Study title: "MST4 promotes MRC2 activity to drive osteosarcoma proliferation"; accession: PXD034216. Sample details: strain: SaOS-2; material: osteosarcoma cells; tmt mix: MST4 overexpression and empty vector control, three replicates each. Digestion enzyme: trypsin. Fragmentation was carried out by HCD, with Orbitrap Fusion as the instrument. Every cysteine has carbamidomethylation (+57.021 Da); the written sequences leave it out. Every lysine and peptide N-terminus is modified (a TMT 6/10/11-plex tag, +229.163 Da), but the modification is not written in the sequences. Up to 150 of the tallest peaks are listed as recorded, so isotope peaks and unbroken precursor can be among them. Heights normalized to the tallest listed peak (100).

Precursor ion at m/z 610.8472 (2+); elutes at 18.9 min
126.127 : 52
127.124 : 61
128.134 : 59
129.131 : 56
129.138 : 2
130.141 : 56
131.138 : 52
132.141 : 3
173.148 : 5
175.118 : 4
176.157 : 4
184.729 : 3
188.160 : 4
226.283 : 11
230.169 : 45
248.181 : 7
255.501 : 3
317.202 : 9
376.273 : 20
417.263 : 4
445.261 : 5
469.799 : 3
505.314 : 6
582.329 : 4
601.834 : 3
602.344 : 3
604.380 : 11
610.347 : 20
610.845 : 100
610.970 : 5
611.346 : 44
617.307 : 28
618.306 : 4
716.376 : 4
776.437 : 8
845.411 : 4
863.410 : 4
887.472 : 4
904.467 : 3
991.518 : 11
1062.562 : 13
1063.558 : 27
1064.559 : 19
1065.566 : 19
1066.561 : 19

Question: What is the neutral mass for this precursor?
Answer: Multiplying (m/z − 1.00728) by 2 gives a neutral mass of 1219.680 Da.

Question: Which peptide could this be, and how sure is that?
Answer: SQGDVEK
Probability correct: 98%
Next best: none

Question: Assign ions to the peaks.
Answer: 126.127: tag reporter, 127.124: tag reporter, 128.134: tag reporter, 129.131: tag reporter, 129.138: tag reporter, 130.141: tag reporter, 131.138: tag reporter, 132.141: tag reporter 13C, 230.169: tag ion, 317.202: b1, 376.273: y1, 417.263: a2, 445.261: b2, 505.314: y2, 601.834: parent-H2O 2+, 602.344: parent-NH3 2+, 604.380: y3, 610.845: parent 2+, 611.346: parent 2+ 13C, 617.307: b4, 618.306: b4 13C, 716.376: b5, 776.437: y5, 845.411: b6, 887.472: y6-NH3

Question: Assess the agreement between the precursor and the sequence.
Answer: Since the calculated m/z is 610.8480, the error works out to -1.3 ppm.